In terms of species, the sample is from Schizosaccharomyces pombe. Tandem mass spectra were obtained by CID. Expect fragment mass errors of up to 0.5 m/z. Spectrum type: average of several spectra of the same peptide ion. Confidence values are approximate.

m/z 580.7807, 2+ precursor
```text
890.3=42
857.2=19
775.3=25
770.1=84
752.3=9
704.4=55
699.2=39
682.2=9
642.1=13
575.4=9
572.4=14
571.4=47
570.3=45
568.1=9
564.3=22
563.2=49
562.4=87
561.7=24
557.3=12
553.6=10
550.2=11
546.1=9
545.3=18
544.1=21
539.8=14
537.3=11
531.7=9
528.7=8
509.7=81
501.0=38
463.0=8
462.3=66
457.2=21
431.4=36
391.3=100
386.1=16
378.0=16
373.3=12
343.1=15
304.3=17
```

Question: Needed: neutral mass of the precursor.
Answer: A neutral mass of 1159.547 Da follows from (m/z − 1.00728) × 2.

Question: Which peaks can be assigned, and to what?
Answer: 304.3 -> y2, 391.3 -> y3, 462.3 -> y4, 575.4 -> y5, 704.4 -> y6, 775.3 -> y7, 890.3 -> y8, 509.7 -> y9^2, 386.1 -> b4, 457.2 -> b5, 699.2 -> b7, 857.2 -> b9, 557.3 -> y5-18, 568.1 -> b6-18, 682.2 -> b7-17, 752.3 -> b8-18, 571.4 -> prec-18^2

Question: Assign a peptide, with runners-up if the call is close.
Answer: AAQDAELASER
How sure: 99%

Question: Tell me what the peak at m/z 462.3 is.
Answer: The peak at m/z 462.3 is y4: the last 4 residues (ASER), charge 1+.

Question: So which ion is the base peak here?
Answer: The signal at m/z 391.3 is annotated y3: the last 3 residues (SER), charge 1+.

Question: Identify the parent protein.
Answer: Protein lsd90 (lsd90, A9ZLL8), residues 215 to 225.

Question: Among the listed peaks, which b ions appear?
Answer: b4, b5, b7 and b9.